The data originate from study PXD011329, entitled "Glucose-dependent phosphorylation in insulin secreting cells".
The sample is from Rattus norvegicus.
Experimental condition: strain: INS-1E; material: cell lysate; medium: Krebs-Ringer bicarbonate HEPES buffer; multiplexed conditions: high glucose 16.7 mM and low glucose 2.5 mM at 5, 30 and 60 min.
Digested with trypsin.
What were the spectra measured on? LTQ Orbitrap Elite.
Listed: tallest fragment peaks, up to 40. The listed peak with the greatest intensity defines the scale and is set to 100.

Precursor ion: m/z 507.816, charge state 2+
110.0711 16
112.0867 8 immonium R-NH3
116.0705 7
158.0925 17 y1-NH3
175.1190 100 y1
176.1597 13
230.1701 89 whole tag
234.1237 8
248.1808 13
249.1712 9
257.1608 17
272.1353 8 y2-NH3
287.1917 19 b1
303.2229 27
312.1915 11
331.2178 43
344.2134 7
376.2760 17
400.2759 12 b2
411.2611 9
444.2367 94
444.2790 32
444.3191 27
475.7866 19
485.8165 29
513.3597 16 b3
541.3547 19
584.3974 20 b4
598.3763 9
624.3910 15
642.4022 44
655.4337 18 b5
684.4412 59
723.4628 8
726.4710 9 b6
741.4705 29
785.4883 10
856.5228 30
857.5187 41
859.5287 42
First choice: (tmt)-GILAAANR (confidence 99%)
PTMs: a TMT 6/10/11-plex tag on the N-terminus | Elemental formula: C41[13C]4H80N13[15N]O12 | Monoisotopic mass: 1013.6185 Da | Explained intensity: 31% | Backbone bonds with an ion: 7 of 7 | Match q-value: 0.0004 | Protein: Uridine 5'-monophosphate synthase (Umps, A0ABK0M2N2) | Position in protein: 452-459 | Neutral mass: 1013.617 Da | Order taken from the database: none